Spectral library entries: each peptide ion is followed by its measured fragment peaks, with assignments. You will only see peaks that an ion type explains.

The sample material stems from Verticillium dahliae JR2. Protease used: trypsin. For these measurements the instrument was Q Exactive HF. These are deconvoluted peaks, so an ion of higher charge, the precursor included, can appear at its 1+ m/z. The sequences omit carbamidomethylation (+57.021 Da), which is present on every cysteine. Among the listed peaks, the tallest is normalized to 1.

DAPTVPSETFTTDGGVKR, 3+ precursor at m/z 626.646
[
129.102;0.31 int GV-CO
157.097;0.09 int GV
159.077;0.34 a2
167.082;0.09 int PS-H2O
171.113;0.26 int PT-CO
173.130;0.27 int TV-CO
175.119;0.34 y1
181.097;0.95 int PT-H2O
183.114;0.09 int TV-H2O
185.092;0.17 int PS
187.071;0.13 b2
189.087;0.04 int SE-CO
199.108;0.40 int PT
201.123;0.13 int TV
217.083;0.10 int SE
221.128;0.04 int TF-CO
249.126;0.04 int TF
280.166;0.35 int PTV-H2O
296.125;0.21 int PSE-H2O
298.175;0.08 int PTV
314.136;0.16 int PSE
318.129;0.04 int SET
367.161;0.22 b4-H2O
413.206;0.04 int VPSE
415.184;0.11 int PSET
466.232;0.04 b5-H2O
516.325;0.55 y5
611.305;0.04 int PTVPSE
631.354;0.28 y6
732.403;0.33 y7
833.446;0.50 y8
980.515;0.31 y9
1081.560;0.19 y10
1210.604;0.05 y11
1297.642;0.05 y12
1376.677;0.08 y13-H2O
1394.690;1.00 y13
]
Reliability: 99%